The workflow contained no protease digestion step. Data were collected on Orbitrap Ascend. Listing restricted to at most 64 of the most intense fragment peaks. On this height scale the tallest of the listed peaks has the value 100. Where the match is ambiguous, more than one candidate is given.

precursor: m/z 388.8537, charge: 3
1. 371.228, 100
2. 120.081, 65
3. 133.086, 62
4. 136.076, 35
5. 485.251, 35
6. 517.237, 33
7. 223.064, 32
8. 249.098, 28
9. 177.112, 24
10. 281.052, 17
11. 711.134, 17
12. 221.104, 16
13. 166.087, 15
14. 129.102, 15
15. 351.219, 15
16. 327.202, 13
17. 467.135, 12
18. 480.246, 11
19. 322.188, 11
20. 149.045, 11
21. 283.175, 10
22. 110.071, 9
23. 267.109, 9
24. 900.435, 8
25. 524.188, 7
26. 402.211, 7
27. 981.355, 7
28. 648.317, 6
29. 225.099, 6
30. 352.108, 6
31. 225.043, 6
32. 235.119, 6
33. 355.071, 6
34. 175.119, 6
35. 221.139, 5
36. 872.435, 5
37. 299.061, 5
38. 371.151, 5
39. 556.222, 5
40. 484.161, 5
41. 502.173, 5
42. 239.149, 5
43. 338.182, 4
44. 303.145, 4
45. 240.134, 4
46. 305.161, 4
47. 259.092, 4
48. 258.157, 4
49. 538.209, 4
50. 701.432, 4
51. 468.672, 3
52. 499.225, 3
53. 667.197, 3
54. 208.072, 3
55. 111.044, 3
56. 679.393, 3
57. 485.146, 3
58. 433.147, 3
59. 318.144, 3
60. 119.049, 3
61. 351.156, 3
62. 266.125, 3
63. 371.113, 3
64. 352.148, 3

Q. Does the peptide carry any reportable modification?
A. Negative.

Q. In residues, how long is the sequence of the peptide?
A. 9 residues long.

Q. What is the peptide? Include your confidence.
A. TRSGDYYRF [0.99]

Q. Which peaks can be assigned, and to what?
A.
120.08	immonium F
136.08	immonium Y
485.25	y3
517.24	b5
166.09	y1
322.19	y2
402.21	b4
648.32	y4
305.16	y2-17
258.16	b2
499.23	b5-18

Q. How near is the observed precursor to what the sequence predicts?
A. Theoretical m/z 388.8526; mass error +2.8 ppm.